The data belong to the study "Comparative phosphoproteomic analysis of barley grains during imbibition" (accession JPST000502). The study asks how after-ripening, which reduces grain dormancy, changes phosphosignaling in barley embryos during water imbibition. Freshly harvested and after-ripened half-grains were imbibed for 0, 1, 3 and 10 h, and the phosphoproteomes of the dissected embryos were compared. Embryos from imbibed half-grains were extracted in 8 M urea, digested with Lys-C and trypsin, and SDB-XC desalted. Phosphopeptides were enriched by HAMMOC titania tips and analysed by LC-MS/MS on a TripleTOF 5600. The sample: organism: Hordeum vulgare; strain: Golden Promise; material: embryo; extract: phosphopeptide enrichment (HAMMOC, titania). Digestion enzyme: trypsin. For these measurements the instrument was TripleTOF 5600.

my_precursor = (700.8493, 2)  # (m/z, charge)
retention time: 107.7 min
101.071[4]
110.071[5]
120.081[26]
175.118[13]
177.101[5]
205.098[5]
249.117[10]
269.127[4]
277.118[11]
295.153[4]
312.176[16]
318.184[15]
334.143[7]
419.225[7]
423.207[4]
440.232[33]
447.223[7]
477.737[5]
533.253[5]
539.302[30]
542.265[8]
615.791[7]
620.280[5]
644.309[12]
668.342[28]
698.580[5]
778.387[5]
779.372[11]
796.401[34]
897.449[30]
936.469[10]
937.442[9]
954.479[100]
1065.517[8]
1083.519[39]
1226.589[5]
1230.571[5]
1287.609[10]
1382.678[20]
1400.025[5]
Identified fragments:
| m/z | ion |
|---|---|
| 175.118 | y1 |
| 312.176 | y2 |
| 440.232 | y3 |
| 539.302 | y4 |
| 668.342 | y5 |
| 796.401 | y6 |
| 897.449 | y7 |
| 954.479 | y8 |
| 477.737 | y8²⁺ |
| 1083.519 | y9 |
| 542.265 | y9²⁺ |
| 1230.571 | y10 |
| 615.791 | y10²⁺ |
| 1287.609 | y11 |
| 644.309 | y11²⁺ |
| 318.184 | b3 |
| 447.223 | b4 |
| 1226.589 | b11 |
| 295.153 | y2-NH3 |
| 423.207 | y3-NH3 |
| 778.387 | y6-H2O |
| 779.372 | y6-NH3 |
| 936.469 | y8-H2O |
| 937.442 | y8-NH3 |
| 1065.517 | y9-H2O |
| 533.253 | y9-H2O²⁺ |
| 419.225 | a4 |
| 177.101 | internal GF-CO |
| 205.098 | internal GF |
| 277.118 | internal FE |
| 101.071 | immonium Q |
| 110.071 | immonium H |
| 120.081 | immonium F |
Leading candidate: LGFEGTQEVQHR (confident, 99%)
Chemical formula: C60H93N19O20
Mass error: -0.3 ppm
Explained intensity: 90%
Backbone bonds with an ion: 11 of 11
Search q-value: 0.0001